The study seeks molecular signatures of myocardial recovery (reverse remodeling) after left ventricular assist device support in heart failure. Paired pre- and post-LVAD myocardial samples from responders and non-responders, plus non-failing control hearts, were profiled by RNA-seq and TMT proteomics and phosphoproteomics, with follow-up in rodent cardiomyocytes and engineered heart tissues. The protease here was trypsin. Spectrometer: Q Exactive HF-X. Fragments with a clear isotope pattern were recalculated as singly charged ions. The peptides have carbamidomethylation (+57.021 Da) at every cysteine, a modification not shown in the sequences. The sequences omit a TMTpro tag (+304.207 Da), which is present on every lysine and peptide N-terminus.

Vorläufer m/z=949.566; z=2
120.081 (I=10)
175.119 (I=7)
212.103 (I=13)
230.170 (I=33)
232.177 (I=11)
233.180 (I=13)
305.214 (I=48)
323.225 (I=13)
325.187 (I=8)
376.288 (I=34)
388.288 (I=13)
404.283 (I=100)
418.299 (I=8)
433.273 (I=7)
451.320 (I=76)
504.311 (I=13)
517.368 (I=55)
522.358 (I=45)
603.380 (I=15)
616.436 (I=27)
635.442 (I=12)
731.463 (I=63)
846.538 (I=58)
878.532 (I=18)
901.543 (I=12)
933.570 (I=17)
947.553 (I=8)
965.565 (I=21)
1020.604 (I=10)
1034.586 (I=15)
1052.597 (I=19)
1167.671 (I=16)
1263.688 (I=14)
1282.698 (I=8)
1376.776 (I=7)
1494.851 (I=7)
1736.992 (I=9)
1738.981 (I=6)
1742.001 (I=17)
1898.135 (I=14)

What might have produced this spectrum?
VIVDFSSPNIAK
Probability correct: 0.99
Lower-ranked matches: none in contention

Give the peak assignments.
mz,ion
404.283,b1
451.320,y1
731.463,b4
846.538,y5
517.368,b2
305.214,cleaved tag
522.358,y2
376.288,a1
616.436,b3
965.565,b6
1052.597,b7
878.532,b5
933.570,y6
1167.671,y8
1034.586,b7-H2O
1898.135,precursor
1263.688,b9
212.103,int. PN
635.442,y3
1020.604,y7
120.081,F immonium
947.553,b6-H2O
1282.698,y9
325.187,int. PNI
1494.851,y11
1376.776,b10

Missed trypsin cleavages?
Zero missed sites.